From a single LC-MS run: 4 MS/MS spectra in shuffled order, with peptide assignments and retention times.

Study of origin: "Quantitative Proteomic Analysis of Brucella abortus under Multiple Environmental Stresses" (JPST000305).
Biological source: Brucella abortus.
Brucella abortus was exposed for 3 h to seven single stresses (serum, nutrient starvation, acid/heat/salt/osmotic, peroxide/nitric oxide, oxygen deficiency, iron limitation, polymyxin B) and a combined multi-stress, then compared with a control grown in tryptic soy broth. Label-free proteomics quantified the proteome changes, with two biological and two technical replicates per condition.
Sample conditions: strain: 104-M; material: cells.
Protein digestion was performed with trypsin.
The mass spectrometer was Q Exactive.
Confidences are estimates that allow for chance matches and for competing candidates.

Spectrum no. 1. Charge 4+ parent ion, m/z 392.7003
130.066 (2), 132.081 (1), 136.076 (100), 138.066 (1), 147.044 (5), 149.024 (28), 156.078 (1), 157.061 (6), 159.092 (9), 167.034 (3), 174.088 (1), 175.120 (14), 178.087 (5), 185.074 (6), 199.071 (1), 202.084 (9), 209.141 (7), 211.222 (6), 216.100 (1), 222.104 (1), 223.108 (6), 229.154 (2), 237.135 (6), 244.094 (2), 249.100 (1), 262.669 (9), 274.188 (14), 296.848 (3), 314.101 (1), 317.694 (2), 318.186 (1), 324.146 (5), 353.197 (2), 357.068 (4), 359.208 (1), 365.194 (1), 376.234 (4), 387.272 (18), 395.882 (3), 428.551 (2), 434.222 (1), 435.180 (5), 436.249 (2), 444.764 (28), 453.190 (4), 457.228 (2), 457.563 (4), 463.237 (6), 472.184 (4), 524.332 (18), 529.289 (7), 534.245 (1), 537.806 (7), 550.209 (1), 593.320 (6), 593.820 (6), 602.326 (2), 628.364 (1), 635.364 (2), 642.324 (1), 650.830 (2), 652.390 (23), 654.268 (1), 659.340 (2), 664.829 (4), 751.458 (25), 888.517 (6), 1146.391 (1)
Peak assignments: 175.120 y1+ | 274.188 y2+ | 387.272 y3+ | 524.332 y4+ | 262.669 y4++ | 652.390 y5+ | 751.458 y6+ | 376.234 y6++ | 888.517 y7+ | 444.764 y7++ | 296.848 y7+++ | 537.806 y8++ | 602.326 y9++ | 659.340 y10++ | 635.364 y5-NH3+ | 318.186 y5-NH3++ | 436.249 y7-NH3++ | 529.289 y8-NH3++ | 593.320 y9-H2O++ | 650.830 y10-NH3++ | 223.108 a2+ | 174.088 int. SN-CO | 202.084 int. SN | 209.141 int. HV-CO | 216.100 int. NE-CO | 237.135 int. HV | 244.094 int. NE | 324.146 int. WH | 365.194 int. HVQ | 435.180 int. EWH-H2O | 453.190 int. EWH | 136.076 immonium Y | 159.092 immonium W | 593.820 y9-H2O++ isotope
Proposed peptide: YSNEWHVQHLVR
P(correct): 99%
Not ruled out: none close
Recorded at 35.7 min

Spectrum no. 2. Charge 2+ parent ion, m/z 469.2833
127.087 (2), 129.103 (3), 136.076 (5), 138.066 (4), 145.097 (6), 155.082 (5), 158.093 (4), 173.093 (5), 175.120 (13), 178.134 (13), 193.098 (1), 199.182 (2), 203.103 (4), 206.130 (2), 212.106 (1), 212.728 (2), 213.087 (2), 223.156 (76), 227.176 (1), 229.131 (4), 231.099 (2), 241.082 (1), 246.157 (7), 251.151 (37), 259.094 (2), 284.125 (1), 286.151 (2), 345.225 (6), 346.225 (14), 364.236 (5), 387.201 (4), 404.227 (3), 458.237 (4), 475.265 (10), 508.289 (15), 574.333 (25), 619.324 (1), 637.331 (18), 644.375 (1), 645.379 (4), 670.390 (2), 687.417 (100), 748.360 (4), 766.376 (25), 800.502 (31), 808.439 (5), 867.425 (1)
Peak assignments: 175.120 y1+ | 246.157 y2+ | 404.227 y4+ | 475.265 y5+ | 574.333 y6+ | 687.417 y7+ | 800.502 y8+ | 251.151 b2+ | 364.236 b3+ | 158.093 y1-NH3+ | 229.131 y2-NH3+ | 286.151 y3-NH3+ | 387.201 y4-NH3+ | 458.237 y5-NH3+ | 670.390 y7-NH3+ | 346.225 b3-H2O+ | 223.156 a2+ | 145.097 int. AT-CO | 155.082 int. AT-H2O | 173.093 int. AT | 199.182 int. II-CO | 227.176 int. II
Proposed peptide: HIIVATGAR
P(correct): 99%
Not ruled out: none close
Recorded at 18.2 min

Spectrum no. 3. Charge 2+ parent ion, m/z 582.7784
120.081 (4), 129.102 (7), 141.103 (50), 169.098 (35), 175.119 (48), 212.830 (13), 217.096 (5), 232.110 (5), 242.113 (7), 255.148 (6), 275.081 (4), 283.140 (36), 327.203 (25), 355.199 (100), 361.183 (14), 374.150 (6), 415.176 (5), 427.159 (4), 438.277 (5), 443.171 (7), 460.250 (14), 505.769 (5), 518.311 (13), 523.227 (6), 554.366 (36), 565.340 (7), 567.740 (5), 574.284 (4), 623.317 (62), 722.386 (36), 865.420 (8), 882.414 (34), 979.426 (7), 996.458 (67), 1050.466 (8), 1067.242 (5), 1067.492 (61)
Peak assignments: 175.119 y1+ | 361.183 y3+ | 460.250 y4+ | 623.317 y5+ | 722.386 y6+ | 882.414 y7+ | 996.458 y8+ | 1067.492 y9+ | 169.098 b2+ | 283.140 b3+ | 443.171 b4+ | 979.426 y8-NH3+ | 1050.466 y9-NH3+ | 141.103 a2+ | 255.148 a3+ | 415.176 a4+ | 275.081 int. NC(cam) | 374.150 int. NC(cam)V
Proposed peptide: PANC(cam)VYVADR
P(correct): 99%
Not ruled out: none close
Recorded at 25.2 min

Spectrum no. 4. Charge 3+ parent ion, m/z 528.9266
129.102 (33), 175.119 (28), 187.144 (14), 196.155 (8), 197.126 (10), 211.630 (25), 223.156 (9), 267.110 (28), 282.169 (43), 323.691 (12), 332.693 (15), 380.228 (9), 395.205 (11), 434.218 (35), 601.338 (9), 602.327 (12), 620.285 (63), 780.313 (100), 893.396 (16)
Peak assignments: 175.119 y1+ | 434.218 y4+ | 620.285 y6+ | 780.313 y7+ | 893.396 y8+ | 267.110 b2+ | 395.205 b3+
Proposed peptide: HEKPVTLC(cam)GEMAGR
P(correct): 99%
Not ruled out: none close
Recorded at 26.0 min